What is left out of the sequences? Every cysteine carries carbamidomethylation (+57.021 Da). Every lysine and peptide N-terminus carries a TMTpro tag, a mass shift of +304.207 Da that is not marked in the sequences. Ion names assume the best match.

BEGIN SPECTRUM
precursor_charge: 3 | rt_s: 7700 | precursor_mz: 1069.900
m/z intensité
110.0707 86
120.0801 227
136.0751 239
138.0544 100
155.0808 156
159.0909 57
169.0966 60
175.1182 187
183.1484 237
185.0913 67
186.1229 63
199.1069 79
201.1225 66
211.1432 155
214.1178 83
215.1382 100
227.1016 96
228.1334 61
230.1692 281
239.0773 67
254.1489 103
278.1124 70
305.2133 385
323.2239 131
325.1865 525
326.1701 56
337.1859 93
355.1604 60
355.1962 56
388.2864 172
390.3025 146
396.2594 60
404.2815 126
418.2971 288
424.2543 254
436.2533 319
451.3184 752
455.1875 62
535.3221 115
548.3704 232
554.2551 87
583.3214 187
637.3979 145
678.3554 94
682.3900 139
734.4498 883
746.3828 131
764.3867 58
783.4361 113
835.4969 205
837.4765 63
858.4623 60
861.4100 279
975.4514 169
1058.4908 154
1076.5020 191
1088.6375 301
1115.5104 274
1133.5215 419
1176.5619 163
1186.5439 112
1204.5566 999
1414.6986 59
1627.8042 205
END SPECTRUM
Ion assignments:
* 451.32 = y1
* 637.40 = y2
* 734.45 = y3
* 835.50 = y4
* 1088.64 = y7
* 436.25 = b1
* 583.32 = b2
* 746.38 = b3
* 861.41 = b4
* 975.45 = b5
* 1076.50 = b6
* 1133.52 = b7
* 1204.56 = b8
* 1414.70 = b10
* 1627.80 = b12
* 1058.49 = b6-H2O
* 1115.51 = b7-H2O
* 1186.54 = b8-H2O
* 1176.56 = a8
* 155.08 = int PG
* 169.10 = int AP
* 183.15 = int PI-CO
* 186.12 = int NV-CO
* 199.11 = int TP
* 201.12 = int VT
* 211.14 = int PI
* 214.12 = int NV
* 215.14 = int LT
* 228.13 = int IN
* 254.15 = int PGV
* 325.19 = int PIN
* 355.20 = int TPGV
* 424.25 = int PINV
* 120.08 = Imm-F
* 136.08 = Imm-Y
* 159.09 = Imm-W
* 305.21 = tag ion
Top candidate: MFYDNTGAPINVMFLTPGVTPWK - 99%
Cleavages seen: 15 of 22; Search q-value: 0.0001; Taxon: Mus musculus; Precursor neutral mass: 3206.678 Da

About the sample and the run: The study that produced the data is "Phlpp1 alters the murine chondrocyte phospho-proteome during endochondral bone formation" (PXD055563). Sample origin: Mus musculus. Sample conditions: material: chondrocytes; extract: total protein (unenriched); fraction: 12. Cleaved with trypsin. Instrument = Orbitrap Fusion Lumos.